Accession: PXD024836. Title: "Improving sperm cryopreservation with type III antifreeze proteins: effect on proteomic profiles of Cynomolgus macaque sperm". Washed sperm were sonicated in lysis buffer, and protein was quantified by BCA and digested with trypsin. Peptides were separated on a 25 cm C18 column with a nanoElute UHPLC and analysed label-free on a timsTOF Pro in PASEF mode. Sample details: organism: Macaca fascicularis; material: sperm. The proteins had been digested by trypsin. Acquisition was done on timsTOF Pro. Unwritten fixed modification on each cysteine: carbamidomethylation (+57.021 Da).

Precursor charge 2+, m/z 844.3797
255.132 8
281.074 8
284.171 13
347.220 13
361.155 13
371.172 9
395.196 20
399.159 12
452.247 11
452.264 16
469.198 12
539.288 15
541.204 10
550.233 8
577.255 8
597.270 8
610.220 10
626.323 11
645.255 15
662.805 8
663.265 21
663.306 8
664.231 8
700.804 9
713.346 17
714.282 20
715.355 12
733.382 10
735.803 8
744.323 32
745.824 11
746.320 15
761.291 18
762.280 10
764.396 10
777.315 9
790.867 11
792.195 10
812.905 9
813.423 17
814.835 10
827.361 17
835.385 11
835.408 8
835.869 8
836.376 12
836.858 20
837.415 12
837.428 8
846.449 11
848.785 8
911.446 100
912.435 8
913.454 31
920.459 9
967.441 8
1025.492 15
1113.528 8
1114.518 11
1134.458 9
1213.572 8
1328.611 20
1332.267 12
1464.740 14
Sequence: SLCNTSNPTSSSPAHK
How sure: 99%
Not ruled out: none
Mods: only the fixed ones
Theoretical neutral mass: 1686.7631 Da
Mass error: -10.8 ppm
Intensity explained: 37%
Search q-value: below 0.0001
Fragment matches: y2 284.171, y4 452.264, y5 539.288, y6 626.323, y7 713.346, y9 911.446, y10 1025.492, y12 1213.572, y14(2+) 744.323, b3 361.155, b6 663.265, b7 777.315, y14-NH3(2+) 735.803, b6-H2O 645.255, parent-H2O(2+) 835.385, parent-NH3(2+) 835.869, parent-NH3(2+) iso1 836.376